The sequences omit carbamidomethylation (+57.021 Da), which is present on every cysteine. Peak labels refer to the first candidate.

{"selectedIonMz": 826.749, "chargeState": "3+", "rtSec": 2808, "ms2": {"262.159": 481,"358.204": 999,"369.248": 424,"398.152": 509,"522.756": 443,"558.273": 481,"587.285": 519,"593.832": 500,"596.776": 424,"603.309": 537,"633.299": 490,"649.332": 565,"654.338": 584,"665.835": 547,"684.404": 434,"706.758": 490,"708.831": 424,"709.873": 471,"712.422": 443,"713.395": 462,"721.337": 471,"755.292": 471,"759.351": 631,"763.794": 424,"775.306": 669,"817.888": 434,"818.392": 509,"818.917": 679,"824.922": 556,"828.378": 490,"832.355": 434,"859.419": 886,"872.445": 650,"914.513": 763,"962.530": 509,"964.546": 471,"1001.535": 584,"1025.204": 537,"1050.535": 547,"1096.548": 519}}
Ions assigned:
358.204 → y_4
Potential peptides: {"WTQSVQQMIADGATLFTEIGPGK": "possible, 60%"}
Observed mass: 2477.225 Da

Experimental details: Organism of origin: Flavobacterium sp. F52. Recorded for this sample: strain: DSM2064 (UW101); material: whole cells; medium: minimal A medium with xyloglucan. Protein digestion was performed with trypsin. Note that the instrument was Orbitrap Fusion.